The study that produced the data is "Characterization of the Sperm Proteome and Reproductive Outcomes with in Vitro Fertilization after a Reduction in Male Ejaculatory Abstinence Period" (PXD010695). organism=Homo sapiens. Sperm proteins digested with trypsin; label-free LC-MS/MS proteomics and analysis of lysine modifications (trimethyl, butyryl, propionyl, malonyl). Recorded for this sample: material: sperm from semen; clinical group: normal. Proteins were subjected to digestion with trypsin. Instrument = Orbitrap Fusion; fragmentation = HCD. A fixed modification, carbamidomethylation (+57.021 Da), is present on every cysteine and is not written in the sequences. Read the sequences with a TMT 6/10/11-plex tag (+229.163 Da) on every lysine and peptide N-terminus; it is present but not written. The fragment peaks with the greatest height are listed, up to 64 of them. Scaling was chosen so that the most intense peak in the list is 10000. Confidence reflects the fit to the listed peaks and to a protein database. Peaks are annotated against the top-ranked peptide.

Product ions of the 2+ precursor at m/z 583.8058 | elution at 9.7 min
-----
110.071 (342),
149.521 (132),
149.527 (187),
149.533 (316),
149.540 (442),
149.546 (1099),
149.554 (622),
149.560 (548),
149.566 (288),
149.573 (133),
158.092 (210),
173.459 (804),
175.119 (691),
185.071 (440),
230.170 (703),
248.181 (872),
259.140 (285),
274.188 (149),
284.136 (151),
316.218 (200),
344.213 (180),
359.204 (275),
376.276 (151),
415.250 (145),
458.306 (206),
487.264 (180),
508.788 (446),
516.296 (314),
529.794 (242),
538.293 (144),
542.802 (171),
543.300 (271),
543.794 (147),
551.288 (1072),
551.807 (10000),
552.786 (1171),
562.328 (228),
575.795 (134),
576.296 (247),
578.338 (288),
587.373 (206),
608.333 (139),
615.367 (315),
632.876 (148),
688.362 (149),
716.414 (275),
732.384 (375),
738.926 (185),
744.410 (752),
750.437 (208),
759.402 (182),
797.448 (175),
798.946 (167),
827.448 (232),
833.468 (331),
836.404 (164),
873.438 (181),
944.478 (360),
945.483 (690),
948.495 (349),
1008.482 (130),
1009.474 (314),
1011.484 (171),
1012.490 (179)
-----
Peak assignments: 158.092 is y1-NH3, 175.119 is y1, 230.170 is tag ion, 259.140 is y2-NH3, 316.218 is a1, 344.213 is b1, 359.204 is y3-CH4SO, 415.250 is b2, 516.296 is b3, 551.807 is precursor-CH4SO++, 587.373 is a4, 615.367 is b4, 688.362 is y6-CH4SO, 716.414 is a5, 744.410 is b5, 759.402 is y7-CH4SO, 827.448 is b6-CH4SO, 873.438 is b6-H2O
Matches:
- NATVEM[+15.9949]TR (prob. 90%)
PTMs: oxidation on M6
Elemental formula: C44[13C]4H84N13[15N]O17S
Monoisotopic mass: 1165.5964 Da
Share of listed intensity explained: 49%
Cleavages seen: 6 of 7
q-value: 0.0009
Protein's organism: Homo sapiens
Order not shown by the fragments: M6-T7